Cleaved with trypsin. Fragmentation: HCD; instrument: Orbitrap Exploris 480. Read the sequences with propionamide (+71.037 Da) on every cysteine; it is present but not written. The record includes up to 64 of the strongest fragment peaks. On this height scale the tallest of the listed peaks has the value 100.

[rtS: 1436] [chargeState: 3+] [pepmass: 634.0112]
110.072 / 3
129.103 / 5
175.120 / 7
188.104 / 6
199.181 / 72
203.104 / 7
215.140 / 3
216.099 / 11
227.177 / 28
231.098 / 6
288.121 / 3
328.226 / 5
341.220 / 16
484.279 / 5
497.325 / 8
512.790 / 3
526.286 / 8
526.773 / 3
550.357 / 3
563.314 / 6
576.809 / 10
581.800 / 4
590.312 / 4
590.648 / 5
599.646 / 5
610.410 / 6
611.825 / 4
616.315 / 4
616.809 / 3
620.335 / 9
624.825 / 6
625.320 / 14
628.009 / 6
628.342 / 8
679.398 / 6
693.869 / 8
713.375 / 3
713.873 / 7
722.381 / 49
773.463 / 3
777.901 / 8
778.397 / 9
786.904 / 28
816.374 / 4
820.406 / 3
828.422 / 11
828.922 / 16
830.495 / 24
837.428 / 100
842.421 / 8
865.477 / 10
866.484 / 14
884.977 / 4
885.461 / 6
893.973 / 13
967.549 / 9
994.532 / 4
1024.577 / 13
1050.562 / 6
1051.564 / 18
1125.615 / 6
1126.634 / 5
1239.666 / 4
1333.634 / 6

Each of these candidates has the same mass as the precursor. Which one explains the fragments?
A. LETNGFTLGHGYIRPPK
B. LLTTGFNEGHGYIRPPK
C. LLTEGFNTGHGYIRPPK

The answer is C. Matched b and y ions per candidate: 11 for A, 15 for B and 21 for C.

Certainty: 0.99
Fragment ions: 110.072: immonium H; 129.103: y1-18; 188.104: internal NT-28; 199.181: a2; 203.104: internal TE-28; 215.140: internal LT; 216.099: internal NT; 227.177: b2; 231.098: internal TE; 288.121: internal TEG; 328.226: b3; 341.220: y3; 484.279: y8^2+; 497.325: y4; 512.790: y9^2+; 563.314: y10^2+; 610.410: y5; 611.825: y11-17^2+; 620.335: y11^2+; 628.009: p-18^3+; 628.342: p-17^3+; 693.869: y12^2+; 713.375: y13-18^2+; 713.873: y13-17^2+; 722.381: y13^2+; 773.463: y6; 777.901: y14-18^2+; 778.397: y14-17^2+; 786.904: y14^2+; 828.422: y15-18^2+; 828.922: b15^2+; 830.495: y7; 837.428: y15^2+; 884.977: y16-18^2+; 885.461: y16-17^2+; 893.973: y16^2+; 967.549: y8; 1024.577: y9; 1125.615: y10; 1239.666: y11